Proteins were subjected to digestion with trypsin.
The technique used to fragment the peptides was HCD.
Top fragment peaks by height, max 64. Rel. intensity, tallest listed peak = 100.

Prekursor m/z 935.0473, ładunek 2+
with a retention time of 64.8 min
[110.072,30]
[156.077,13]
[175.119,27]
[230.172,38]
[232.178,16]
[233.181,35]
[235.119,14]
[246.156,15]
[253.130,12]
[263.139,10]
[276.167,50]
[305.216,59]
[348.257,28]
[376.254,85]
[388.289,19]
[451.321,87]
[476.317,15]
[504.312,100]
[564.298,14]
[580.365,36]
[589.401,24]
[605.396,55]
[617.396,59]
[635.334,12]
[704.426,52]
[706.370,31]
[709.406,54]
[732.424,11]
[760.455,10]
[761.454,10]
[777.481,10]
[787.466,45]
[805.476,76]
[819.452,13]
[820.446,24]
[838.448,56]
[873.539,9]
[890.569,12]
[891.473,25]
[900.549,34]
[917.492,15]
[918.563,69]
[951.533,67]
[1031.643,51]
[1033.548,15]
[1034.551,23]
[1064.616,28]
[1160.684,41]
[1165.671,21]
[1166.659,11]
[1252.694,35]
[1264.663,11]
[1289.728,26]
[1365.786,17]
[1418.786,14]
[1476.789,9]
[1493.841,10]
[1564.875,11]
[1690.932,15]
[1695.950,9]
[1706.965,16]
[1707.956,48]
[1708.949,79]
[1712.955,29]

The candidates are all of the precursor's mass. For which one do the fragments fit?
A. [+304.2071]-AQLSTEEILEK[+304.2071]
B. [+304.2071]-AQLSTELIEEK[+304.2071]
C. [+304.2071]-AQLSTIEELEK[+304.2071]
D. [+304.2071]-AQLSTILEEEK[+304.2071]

Candidate D.

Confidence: confident
Fragment ions: cleaved tag 305.22, a1+ 348.26, b1+ 376.25, y1+ 451.32, a2+ 476.32, b2+ 504.31, y2+ 580.37, a3+ 589.40, b3+ 617.40, b4+ 704.43, y3+ 709.41, a5+ 777.48, b5-H2O+ 787.47, b5+ 805.48, y4-H2O+ 820.45, y4+ 838.45, a6+ 890.57, b6-H2O+ 900.55, b6+ 918.56, y5+ 951.53, b7+ 1031.64, y6+ 1064.62, b8+ 1160.68, y7+ 1165.67, y8+ 1252.69, b9+ 1289.73, y9+ 1365.79, b10+ 1418.79, y10+ 1493.84